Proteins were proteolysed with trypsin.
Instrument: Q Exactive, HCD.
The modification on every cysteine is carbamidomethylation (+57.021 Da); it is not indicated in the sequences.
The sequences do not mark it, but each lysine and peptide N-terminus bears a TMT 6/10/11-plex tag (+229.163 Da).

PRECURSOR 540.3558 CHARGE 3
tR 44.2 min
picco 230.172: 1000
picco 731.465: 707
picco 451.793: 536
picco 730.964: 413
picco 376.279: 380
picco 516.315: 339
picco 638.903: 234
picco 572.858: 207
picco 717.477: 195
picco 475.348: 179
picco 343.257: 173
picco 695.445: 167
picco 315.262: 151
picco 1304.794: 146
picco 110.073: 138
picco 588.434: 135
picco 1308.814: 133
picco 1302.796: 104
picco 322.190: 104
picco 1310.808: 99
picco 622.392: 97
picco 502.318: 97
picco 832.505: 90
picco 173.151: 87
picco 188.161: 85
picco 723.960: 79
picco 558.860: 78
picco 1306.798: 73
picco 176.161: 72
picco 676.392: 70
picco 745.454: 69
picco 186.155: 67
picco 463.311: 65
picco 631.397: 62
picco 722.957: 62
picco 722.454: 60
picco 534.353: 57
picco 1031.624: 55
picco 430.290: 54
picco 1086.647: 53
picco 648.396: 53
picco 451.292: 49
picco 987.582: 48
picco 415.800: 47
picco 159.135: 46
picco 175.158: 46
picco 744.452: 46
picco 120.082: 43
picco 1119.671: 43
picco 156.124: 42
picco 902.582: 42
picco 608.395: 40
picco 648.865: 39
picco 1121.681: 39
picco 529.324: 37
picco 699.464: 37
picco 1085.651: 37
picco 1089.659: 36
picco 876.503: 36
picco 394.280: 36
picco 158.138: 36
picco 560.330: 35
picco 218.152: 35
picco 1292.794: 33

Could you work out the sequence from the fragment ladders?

The 3+ precursor at m/z 540.3558 corresponds to a neutral mass of 1618.046 Da.

Reading the y ions from the C-terminus, with water plus a proton (19.018) as the start:
y1 376.279: +357.261 = K(+229.16)
y2 475.348: +99.069 = V
y3 588.434: +113.086 = L/I
y4 717.477: +129.043 = E
y5 832.505: +115.028 = D
The gap from the last y ion to the whole peptide (MH+) is 786.55, which corresponds to a gap (residues unknown)

b ladder from the N-terminus, baseline proton = 1.007:
b1 343.257: +342.250 = L/I with the terminal +229.16
b2 430.290: +87.033 = S
b4 902.582: +472.292 = tentatively D + K(+229.16), order unknown
b5 1031.624: +129.042 = E
Difference between MH+ less water and the last b ion: 569.42 = a gap (residues unknown)

The complement of y 832.505 lies 357.27 from b 430.290: K(+229.16)

So the match is LSKDELVK, and its mass works out to 1618.027 Da. The mass differences alone cannot distinguish L from I.

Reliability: 99%
Annotation:
mz,ion
230.172,tag ion
315.262,a1
343.257,b1
376.279,y1
394.280,b3²⁺
430.290,b2
451.793,b4²⁺
475.348,y2
516.315,b5²⁺
534.353,prec-H2O³⁺
560.330,int SKD
572.858,b6²⁺
588.434,y3
622.392,b7²⁺
638.903,y7²⁺
699.464,y4-H2O
717.477,y4
832.505,y5
902.582,b4
1031.624,b5